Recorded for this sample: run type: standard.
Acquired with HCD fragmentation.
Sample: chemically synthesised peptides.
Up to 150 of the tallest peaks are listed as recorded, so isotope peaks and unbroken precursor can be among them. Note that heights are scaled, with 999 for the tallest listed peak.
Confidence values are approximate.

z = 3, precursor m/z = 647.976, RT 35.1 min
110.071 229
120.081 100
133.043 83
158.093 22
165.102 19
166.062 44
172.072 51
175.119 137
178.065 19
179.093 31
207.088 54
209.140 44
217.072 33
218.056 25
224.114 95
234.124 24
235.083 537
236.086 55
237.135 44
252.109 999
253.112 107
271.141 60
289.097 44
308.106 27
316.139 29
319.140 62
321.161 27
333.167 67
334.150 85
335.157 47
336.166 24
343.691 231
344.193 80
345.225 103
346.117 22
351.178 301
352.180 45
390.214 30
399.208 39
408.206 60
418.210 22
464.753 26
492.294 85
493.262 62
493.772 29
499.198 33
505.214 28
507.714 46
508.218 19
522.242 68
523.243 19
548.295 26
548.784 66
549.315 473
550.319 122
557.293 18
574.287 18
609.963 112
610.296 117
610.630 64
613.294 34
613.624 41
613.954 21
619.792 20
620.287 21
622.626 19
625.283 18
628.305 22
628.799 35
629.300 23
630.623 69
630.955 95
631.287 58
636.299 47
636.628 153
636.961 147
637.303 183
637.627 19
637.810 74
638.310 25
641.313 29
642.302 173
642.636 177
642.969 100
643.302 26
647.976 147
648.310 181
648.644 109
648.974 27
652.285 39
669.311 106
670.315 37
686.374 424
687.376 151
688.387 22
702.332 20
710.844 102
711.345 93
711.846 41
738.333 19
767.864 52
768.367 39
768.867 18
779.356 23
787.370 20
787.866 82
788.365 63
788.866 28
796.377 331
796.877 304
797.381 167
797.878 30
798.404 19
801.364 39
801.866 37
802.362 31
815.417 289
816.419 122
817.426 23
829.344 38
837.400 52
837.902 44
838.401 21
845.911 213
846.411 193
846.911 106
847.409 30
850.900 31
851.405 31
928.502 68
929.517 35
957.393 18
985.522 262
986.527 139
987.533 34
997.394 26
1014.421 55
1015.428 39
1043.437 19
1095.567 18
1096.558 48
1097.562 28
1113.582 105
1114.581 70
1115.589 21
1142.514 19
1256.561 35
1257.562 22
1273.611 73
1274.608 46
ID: NHVGNFC(cam)QGLEHGFGIR 0.99
Modifications: carbamidomethylation on C7
Formula: C84H124N28O24S
Calculated mass: 1940.9064 Da
Intensity explained: 84%
Residues the ladder does not order: G15-I16
Interpreted peaks:
| m/z | ion |
|---|---|
| 110.071 | H immonium |
| 120.081 | F immonium |
| 133.043 | C(cam) immonium |
| 158.093 | y1-NH3 |
| 172.072 | internal GN |
| 175.119 | y1 |
| 209.140 | internal HV-CO |
| 224.114 | a2 |
| 235.083 | b2-NH3 |
| 236.086 | b2-NH3 13C |
| 237.135 | internal HV |
| 252.109 | b2 |
| 253.112 | b2 13C |
| 271.141 | internal VGN |
| 289.097 | internal C(cam)Q |
| 308.106 | internal FC(cam) |
| 319.140 | internal GNF |
| 333.167 | b3-H2O |
| 334.150 | b3-NH3 |
| 343.691 | y6++ |
| 344.193 | y6++ 13C |
| 345.225 | y3 |
| 346.117 | internal C(cam)QG |
| 351.178 | b3 |
| 352.180 | b3 13C |
| 399.208 | y7-H2O++ |
| 418.210 | internal VGNF |
| 464.753 | y8++ |
| 492.294 | y4 |
| 493.262 | y9++ |
| 499.198 | b9-NH3++ |
| 505.214 | b5-NH3 |
| 507.714 | b9++ |
| 508.218 | b9++ 13C |
| 522.242 | b5 |
| 523.243 | b5 13C |
| 548.784 | y10-NH3++ |
| 549.315 | y5 |
| 550.319 | y5 13C |
| 557.293 | y10++ |
| 609.963 | y16+++ |
| 610.296 | y16+++ 13C |
| 610.630 | y16+++ 13C2 |
| 628.305 | y11-H2O++ |
| 628.799 | y11-NH3++ |
| 629.300 | y11-NH3++ 13C |
| 641.313 | a6 |
| 642.302 | prec-NH3+++ |
| 642.636 | prec-NH3+++ 13C |
| 642.969 | prec-NH3+++ 13C2 |
| 643.302 | prec-NH3+++ 13C3 |
| 647.976 | prec+++ |
| 648.310 | prec+++ 13C |
| 648.644 | prec+++ 13C2 |
| 648.974 | prec+++ 13C3 |
| 652.285 | b6-NH3 |
| 669.311 | b6 |
| 670.315 | b6 13C |
| 686.374 | y6 |
| 687.376 | y6 13C |
| 702.332 | y12-NH3++ |
| 710.844 | y12++ |
| 711.345 | y12++ 13C |
| 711.846 | y12++ 13C2 |
| 767.864 | y13++ |
| 768.367 | y13++ 13C |
| 768.867 | y13++ 13C2 |
| 787.370 | y14-H2O++ |
| 787.866 | y14-NH3++ |
| 788.365 | y14-NH3++ 13C |
| 788.866 | y14-NH3++ 13C2 |
| 796.377 | y14++ |
| 796.877 | y14++ 13C |
| 797.381 | y14++ 13C2 |
| 797.878 | y14++ 13C3 |
| 815.417 | y7 |
| 816.419 | y7 13C |
| 817.426 | y7 13C2 |
| 829.344 | b7 |
| 837.400 | y15-NH3++ |
| 837.902 | y15-NH3++ 13C |
| 838.401 | y15-NH3++ 13C2 |
| 845.911 | y15++ |
| 846.411 | y15++ 13C |
| 846.911 | y15++ 13C2 |
| 847.409 | y15++ 13C3 |
| 928.502 | y8 |
| 957.393 | b8 |
| 985.522 | y9 |
| 986.527 | y9 13C |
| 987.533 | y9 13C2 |
| 997.394 | b9-NH3 |
| 1014.421 | b9 |
| 1015.428 | b9 13C |
| 1095.567 | y10-H2O |
| 1096.558 | y10-NH3 |
| 1097.562 | y10-NH3 13C |
| 1113.582 | y10 |
| 1114.581 | y10 13C |
| 1115.589 | y10 13C2 |
| 1273.611 | y11 |
| 1274.608 | y11 13C |